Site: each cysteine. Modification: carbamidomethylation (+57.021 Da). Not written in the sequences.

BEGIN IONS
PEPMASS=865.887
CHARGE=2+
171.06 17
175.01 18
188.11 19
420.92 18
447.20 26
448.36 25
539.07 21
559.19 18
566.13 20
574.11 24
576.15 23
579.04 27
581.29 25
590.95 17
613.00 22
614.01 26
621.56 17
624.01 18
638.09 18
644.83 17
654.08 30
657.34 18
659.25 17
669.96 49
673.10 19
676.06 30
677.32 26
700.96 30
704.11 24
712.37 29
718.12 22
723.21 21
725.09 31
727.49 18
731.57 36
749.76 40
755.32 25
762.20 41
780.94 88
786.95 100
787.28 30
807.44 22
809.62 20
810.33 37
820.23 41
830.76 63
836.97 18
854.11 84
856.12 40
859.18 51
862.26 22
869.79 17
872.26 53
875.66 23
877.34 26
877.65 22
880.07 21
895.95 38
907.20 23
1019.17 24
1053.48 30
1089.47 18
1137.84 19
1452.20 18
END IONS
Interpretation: GM(+15.99)GPFNSFTEAETQAK (prob. 90%)
Explained intensity: 9% | Cleavages seen: 3 of 15 | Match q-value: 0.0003 | Source protein: Alpha/beta hydrolase fold (Tery_3526, Q10YQ9) | Location: 154-169 | Protein's organism: Trichodesmium erythraeum | Precursor neutral mass: 1729.759 Da | Order not shown by the fragments: G1-F8, T9-A11, T13-K16
Ions assigned: y4+ = 447.20, y5-NH3+ = 559.19, y5+ = 576.15, b8+ = 854.11, y8+ = 877.34

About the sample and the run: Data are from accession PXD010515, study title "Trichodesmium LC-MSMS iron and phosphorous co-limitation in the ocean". Biological source: Trichodesmium erythraeum IMS101. The sample: strain: IMS101. Protease used: trypsin. The experiment used Orbitrap Fusion as its mass spectrometer. The fragment scans are low resolution (about ±0.5 m/z).